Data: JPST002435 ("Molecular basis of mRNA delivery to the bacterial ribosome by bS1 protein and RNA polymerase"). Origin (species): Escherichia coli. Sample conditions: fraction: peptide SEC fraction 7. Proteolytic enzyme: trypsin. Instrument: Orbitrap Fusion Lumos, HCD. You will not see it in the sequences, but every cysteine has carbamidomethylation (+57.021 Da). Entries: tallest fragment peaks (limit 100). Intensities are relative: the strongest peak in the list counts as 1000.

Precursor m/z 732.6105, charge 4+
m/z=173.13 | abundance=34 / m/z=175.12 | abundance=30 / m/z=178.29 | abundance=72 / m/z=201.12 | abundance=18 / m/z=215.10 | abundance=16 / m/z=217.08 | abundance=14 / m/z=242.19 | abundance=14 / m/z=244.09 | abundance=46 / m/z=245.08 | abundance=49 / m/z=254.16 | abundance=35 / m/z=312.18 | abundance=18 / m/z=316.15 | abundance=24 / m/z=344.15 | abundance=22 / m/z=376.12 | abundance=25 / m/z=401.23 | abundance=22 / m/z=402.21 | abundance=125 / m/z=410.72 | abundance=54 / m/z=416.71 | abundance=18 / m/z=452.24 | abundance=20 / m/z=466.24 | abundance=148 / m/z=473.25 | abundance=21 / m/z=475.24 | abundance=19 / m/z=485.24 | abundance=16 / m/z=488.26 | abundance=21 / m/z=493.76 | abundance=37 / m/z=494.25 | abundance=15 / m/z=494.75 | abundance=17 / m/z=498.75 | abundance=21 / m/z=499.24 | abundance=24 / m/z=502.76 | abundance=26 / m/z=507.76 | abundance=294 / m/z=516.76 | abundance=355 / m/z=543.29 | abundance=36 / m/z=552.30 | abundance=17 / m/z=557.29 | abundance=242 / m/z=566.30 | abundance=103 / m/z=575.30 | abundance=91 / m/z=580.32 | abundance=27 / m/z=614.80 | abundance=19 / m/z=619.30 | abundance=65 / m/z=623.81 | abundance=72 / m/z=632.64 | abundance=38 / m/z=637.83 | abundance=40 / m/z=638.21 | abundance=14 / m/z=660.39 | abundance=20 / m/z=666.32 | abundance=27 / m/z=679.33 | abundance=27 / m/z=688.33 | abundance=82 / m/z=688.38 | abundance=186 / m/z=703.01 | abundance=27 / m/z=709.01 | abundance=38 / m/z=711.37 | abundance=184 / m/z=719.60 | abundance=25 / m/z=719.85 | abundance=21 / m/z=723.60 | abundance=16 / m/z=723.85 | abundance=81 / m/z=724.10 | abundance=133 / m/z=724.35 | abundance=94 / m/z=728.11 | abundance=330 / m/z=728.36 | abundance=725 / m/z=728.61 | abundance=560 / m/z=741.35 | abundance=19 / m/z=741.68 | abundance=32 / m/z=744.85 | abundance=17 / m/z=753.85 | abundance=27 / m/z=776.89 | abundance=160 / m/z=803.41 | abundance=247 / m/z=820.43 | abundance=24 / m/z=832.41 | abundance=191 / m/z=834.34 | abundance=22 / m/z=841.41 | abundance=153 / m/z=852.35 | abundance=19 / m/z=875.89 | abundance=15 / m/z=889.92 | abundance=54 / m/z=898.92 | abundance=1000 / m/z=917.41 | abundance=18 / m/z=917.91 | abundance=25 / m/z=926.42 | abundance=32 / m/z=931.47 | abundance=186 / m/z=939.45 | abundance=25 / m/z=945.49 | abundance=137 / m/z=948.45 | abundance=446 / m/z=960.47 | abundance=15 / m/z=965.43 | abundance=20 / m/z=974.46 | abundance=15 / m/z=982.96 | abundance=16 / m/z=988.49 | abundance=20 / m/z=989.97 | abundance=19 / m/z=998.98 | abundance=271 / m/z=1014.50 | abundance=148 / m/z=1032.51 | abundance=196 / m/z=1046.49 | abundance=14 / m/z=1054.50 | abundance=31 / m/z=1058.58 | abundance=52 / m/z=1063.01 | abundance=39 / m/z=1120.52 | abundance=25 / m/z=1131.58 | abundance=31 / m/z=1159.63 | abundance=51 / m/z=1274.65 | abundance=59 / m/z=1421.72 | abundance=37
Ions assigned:
- 173.13: SL-CO internal
- 175.12: y1
- 201.12: SL internal
- 215.10: VD internal
- 217.08: DT internal
- 244.09: DQ internal
- 245.08: DE internal
- 254.16: b2
- 312.18: y2
- 316.15: SLD internal
- 344.15: VDE internal
- 376.12: DEM internal
- 401.23: b3
- 402.21: b7²⁺
- 416.71: y7²⁺
- 466.24: b8²⁺
- 473.25: y8²⁺
- 475.24: y3
- 488.26: b4
- 507.76: b9-H2O²⁺
- 516.76: b9²⁺
- 557.29: b5-H2O
- 566.30: b10²⁺
- 575.30: b5
- 580.32: y10²⁺
- 614.80: b11-H2O²⁺
- 619.30: y5
- 623.81: b11²⁺
- 632.64: y16³⁺
- 637.83: y11²⁺
- 660.39: a6
- 666.32: y17³⁺
- 679.33: b12-H2O²⁺
- 688.33: b12²⁺
- 688.38: b6
- 709.01: y18³⁺
- 711.37: y12²⁺
- 728.11: parent-H2O⁴⁺
- 728.36: parent-NH3⁴⁺
- 728.61: parent-NH3⁴⁺ iso1
- 744.85: b13-H2O²⁺
- 753.85: b13²⁺
- 776.89: y13²⁺
- 803.41: b7
- 832.41: y7
- 841.41: y14²⁺
- 875.89: b15-H2O²⁺
- 889.92: y15-H2O²⁺
- 898.92: y15²⁺
- 926.42: b16-H2O²⁺
- 931.47: b8
- 939.45: y16-H2O²⁺
- 945.49: y8
- 948.45: y16²⁺
- 982.96: b17-H2O²⁺
- 989.97: y17-H2O²⁺
- 998.98: y17²⁺
- 1014.50: b9-H2O
- 1032.51: b9
- 1054.50: y18-NH3²⁺
- 1058.58: y9
- 1063.01: y18²⁺
- 1120.52: y19²⁺
- 1131.58: b10
- 1159.63: y10
- 1274.65: y11
- 1421.72: y12
Putative peptide: RPFSSLDQTVDEMFDTLLVNGSYHR
Conf.: 99%
Modified residues: none | Calculated monoisotopic mass: 2926.3920 Da | Precursor error: +7.1 ppm | Backbone bonds with an ion: 21 of 24 | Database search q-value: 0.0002 | Species: Escherichia coli | Precursor neutral mass: 2926.413 Da | Order not shown by the fragments: R1-P2, V19-N20, G21-S22